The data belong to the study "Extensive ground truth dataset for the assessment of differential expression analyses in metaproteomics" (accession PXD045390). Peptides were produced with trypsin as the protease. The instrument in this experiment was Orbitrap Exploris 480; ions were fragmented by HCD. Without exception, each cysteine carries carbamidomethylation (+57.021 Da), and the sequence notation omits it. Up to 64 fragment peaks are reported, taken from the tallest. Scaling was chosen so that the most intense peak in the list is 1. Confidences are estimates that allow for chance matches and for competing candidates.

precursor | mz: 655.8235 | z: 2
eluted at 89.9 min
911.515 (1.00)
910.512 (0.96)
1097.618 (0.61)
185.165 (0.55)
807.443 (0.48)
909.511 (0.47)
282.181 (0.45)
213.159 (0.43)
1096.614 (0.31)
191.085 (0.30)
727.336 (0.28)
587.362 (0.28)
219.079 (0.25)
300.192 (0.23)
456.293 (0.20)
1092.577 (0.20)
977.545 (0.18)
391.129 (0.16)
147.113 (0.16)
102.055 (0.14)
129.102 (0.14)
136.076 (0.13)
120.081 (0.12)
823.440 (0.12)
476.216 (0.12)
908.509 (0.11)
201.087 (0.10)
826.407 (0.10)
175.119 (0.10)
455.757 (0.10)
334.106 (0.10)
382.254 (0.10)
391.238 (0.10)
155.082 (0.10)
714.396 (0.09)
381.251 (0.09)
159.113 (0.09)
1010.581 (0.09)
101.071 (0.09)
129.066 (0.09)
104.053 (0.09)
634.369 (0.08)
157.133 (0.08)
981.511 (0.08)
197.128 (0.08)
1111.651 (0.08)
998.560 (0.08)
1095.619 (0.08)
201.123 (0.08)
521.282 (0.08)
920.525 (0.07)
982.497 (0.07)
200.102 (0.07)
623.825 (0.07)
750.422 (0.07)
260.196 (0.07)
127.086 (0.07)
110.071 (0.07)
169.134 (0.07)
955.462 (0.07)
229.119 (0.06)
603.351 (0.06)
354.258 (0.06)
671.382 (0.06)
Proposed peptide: M(ox)ADGIGYPVMLK (probable)
Modifications: oxidation on M1
Formula: C58H95N13O17S2
Monoisotopic mass: 1309.6410 Da
Share of listed intensity explained: 26%
Cleavages seen: 9 of 11
Peak annotations:
911.515 (1.00) n/a
910.512 (0.96) n/a
1097.618 (0.61) n/a
185.165 (0.55) n/a
807.443 (0.48) y7
909.511 (0.47) n/a
282.181 (0.45) n/a
213.159 (0.43) n/a
1096.614 (0.31) n/a
191.085 (0.30) a2
727.336 (0.28) n/a
587.362 (0.28) y5
219.079 (0.25) b2
300.192 (0.23) n/a
456.293 (0.20) n/a
1092.577 (0.20) y10
977.545 (0.18) y9
391.129 (0.16) b4
147.113 (0.16) y1
102.055 (0.14) n/a
129.102 (0.14) y1-H2O
136.076 (0.13) imm. Y
120.081 (0.12) n/a
823.440 (0.12) n/a
476.216 (0.12) n/a
908.509 (0.11) n/a
201.087 (0.10) n/a
826.407 (0.10) n/a
175.119 (0.10) n/a
455.757 (0.10) n/a
334.106 (0.10) b3
382.254 (0.10) n/a
391.238 (0.10) y3
155.082 (0.10) b2-CH4SO
714.396 (0.09) n/a
381.251 (0.09) n/a
159.113 (0.09) n/a
1010.581 (0.09) n/a
101.071 (0.09) n/a
129.066 (0.09) n/a
104.053 (0.09) imm. M
634.369 (0.08) n/a
157.133 (0.08) n/a
981.511 (0.08) n/a
197.128 (0.08) n/a
1111.651 (0.08) n/a
998.560 (0.08) n/a
1095.619 (0.08) n/a
201.123 (0.08) n/a
521.282 (0.08) n/a
920.525 (0.07) y8
982.497 (0.07) n/a
200.102 (0.07) n/a
623.825 (0.07) prec-CH4SO++
750.422 (0.07) y6
260.196 (0.07) y2
127.086 (0.07) n/a
110.071 (0.07) n/a
169.134 (0.07) n/a
955.462 (0.07) n/a
229.119 (0.06) n/a
603.351 (0.06) n/a
354.258 (0.06) n/a
671.382 (0.06) n/a